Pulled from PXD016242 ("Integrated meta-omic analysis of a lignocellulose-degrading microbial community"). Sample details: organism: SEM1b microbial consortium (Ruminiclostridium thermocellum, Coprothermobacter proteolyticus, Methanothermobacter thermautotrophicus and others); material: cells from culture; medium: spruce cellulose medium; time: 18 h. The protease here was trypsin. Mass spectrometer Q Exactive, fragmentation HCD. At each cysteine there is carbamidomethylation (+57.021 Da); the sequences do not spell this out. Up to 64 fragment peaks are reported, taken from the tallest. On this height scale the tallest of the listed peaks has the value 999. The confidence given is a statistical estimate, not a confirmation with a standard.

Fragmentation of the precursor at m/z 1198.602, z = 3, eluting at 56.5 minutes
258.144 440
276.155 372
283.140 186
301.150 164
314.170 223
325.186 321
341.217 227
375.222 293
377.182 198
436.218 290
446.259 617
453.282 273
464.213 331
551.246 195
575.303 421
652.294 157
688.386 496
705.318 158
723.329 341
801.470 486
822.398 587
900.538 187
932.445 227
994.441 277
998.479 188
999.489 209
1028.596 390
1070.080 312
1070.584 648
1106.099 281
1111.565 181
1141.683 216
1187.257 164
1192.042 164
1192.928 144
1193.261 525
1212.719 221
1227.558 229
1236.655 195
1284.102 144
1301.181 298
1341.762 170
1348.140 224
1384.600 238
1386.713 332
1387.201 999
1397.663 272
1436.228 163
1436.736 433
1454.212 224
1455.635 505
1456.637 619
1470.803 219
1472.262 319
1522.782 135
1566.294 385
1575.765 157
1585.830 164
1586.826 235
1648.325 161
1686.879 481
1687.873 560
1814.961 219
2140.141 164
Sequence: DKGYSTAVGDEGGFAPNLKTDEEAIQVILEAVEK [0.99]
Modifications: none; Calculated mass: 3592.7785 Da; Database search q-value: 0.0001; From protein: Enolase (eno, A3DBQ5); Location: 198-231; Stretches of unproven order: D1-G3, G9-D10, E11-F14, P16-L18, E33-K34
Ion assignments:
1070.584  y19(2+) M+1
1456.637  b15 M+1
446.259  y4
822.398  b8
1687.873  y15 M+1
1193.261  p-NH3(3+) M+1
1455.635  b15
688.386  y6
801.470  y7
1686.879  y15
258.144  y2-H2O
1436.736  y27(2+) M+1
575.303  y5
1028.596  y9
276.155  y2
723.329  b7
464.213  b4
325.186  int PNL
1070.080  y19(2+)
375.222  y3
436.218  a4
994.441  b10
453.282  int PNLK
1384.600  b14
1586.826  y14 M+1
341.217  int IQV
314.170  int EAI
1212.719  y11
1814.961  y16
1470.803  y13
1141.683  y10
551.246  b5
900.538  y8
283.140  b3-H2O
1341.762  y12
1585.830  y14
301.150  b3
1436.228  y27(2+)
705.318  b7-H2O
652.294  b6
1192.928  p-NH3(3+)